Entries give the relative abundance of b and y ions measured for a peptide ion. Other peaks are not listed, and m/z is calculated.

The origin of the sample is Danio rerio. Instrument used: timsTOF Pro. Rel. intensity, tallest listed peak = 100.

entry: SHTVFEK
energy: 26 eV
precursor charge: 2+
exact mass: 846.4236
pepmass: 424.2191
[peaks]
	225.098 : 74.1 <b2+>
	276.155 : 59.3 <y2+>
	326.146 : 98.1 <b3+>
	423.224 : 72.2 <y3+>
	425.214 : 100.0 <b4+>
	522.292 : 20.4 <y4+>
	572.283 : 40.7 <b5+>
	623.340 : 51.9 <y5+>
	701.325 : 70.4 <b6+>
	760.399 : 33.3 <y6+>

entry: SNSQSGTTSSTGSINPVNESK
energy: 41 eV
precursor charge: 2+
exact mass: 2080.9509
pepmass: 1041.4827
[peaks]
	234.145 : 72.7 <y2+>
	289.114 : 63.6 <b3+>
	363.187 : 100.0 <y3+>
	417.173 : 63.6 <b4+>
	477.230 : 78.8 <y4+>
	504.205 : 72.7 <b5+>
	561.226 : 15.1 <b6+>
	576.299 : 42.4 <y5+>
	662.274 : 84.9 <b7+>
	673.352 : 97.0 <y6+>
	763.322 : 57.6 <b8+>
	787.394 : 45.5 <y7+>
	850.354 : 30.3 <b9+>
	900.479 : 18.2 <y8+>
	937.386 : 30.3 <b10+>
	987.511 : 28.8 <y9+>
	1044.532 : 28.8 <y10+>
	1095.455 : 13.6 <b12+>
	1145.580 : 53.0 <y11+>
	1420.691 : 36.4 <y14+>
	1665.793 : 51.5 <y17+>

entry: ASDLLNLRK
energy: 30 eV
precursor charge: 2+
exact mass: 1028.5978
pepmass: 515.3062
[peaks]
	274.103 : 46.4 <b3+>
	303.214 : 12.6 <y2+>
	387.187 : 15.2 <b4+>
	416.298 : 13.8 <y3+>
	500.271 : 3.4 <b5+>
	530.341 : 88.2 <y4+>
	614.314 : 2.9 <b6+>
	643.425 : 100.0 <y5+>
	727.398 : 3.2 <b7+>
	756.509 : 30.1 <y6+>
	871.536 : 20.6 <y7+>
	883.500 : 3.4 <b8+>
	958.568 : 13.5 <y8+>

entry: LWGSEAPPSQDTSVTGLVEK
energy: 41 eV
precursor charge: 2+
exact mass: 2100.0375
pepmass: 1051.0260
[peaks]
	276.155 : 54.3 <y2+>
	300.171 : 32.9 <b2+>
	357.192 : 60.0 <b3+>
	375.224 : 98.6 <y3+>
	444.224 : 41.4 <b4+>
	545.329 : 44.3 <y5+>
	573.267 : 64.3 <b5+>
	644.304 : 78.6 <b6+>
	741.357 : 28.6 <b7+>
	832.477 : 42.8 <y8+>
	838.409 : 100.0 <b8+>
	925.441 : 30.0 <b9+>
	933.525 : 28.6 <y9+>
	1048.552 : 40.0 <y10+>
	1053.500 : 64.3 <b10+>
	1263.643 : 64.3 <y12+>
	1457.748 : 14.3 <y14+>

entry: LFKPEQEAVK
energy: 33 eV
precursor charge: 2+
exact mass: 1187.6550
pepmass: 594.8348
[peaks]
	246.181 : 4.9 <y2+>
	261.160 : 4.7 <b2+>
	317.218 : 4.6 <y3+>
	446.261 : 4.9 <y4+>
	486.307 : 2.3 <b4+>
	574.320 : 12.6 <y5+>
	615.350 : 1.2 <b5+>
	703.362 : 9.1 <y6+>
	743.409 : 2.0 <b6+>
	800.415 : 100.0 <y7+>
	872.451 : 6.0 <b7+>
	928.510 : 11.5 <y8+>
	943.488 : 4.8 <b8+>
	1042.557 : 1.2 <b9+>
	1075.578 : 5.2 <y9+>

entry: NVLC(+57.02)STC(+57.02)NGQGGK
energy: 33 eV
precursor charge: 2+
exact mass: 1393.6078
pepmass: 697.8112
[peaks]
	261.156 : 87.3 <y3+>
	327.203 : 81.0 <b3+>
	389.214 : 58.7 <y4+>
	446.236 : 14.3 <y5+>
	487.233 : 41.3 <b4+>
	560.279 : 77.8 <y6+>
	574.265 : 68.3 <b5+>
	720.309 : 100.0 <y7+>
	821.357 : 69.8 <y8+>
	835.344 : 61.9 <b7+>
	908.389 : 58.7 <y9+>
	1068.420 : 60.3 <y10+>
	1181.504 : 33.3 <y11+>
	1191.488 : 17.5 <b11+>

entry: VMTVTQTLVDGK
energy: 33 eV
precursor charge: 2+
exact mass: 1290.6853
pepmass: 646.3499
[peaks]
	204.134 : 16.7 <y2+>
	231.116 : 32.6 <b2+>
	319.161 : 100.0 <y3+>
	332.164 : 65.9 <b3+>
	418.230 : 54.3 <y4+>
	431.232 : 37.0 <b4+>
	531.314 : 26.1 <y5+>
	532.280 : 28.3 <b5+>
	632.361 : 33.3 <y6+>
	660.339 : 14.5 <b6+>
	760.420 : 44.2 <y7+>
	861.468 : 27.5 <y8+>
	874.470 : 15.9 <b8+>
	960.536 : 15.2 <y9+>
	1061.584 : 20.3 <y10+>
	1192.624 : 15.2 <y11+>

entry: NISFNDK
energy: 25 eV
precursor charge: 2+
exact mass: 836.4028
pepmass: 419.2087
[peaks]
	228.134 : 11.5 <b2+>
	262.140 : 33.6 <y2+>
	315.166 : 4.3 <b3+>
	376.183 : 97.0 <y3+>
	523.251 : 46.8 <y4+>
	610.283 : 100.0 <y5+>
	723.367 : 8.9 <y6+>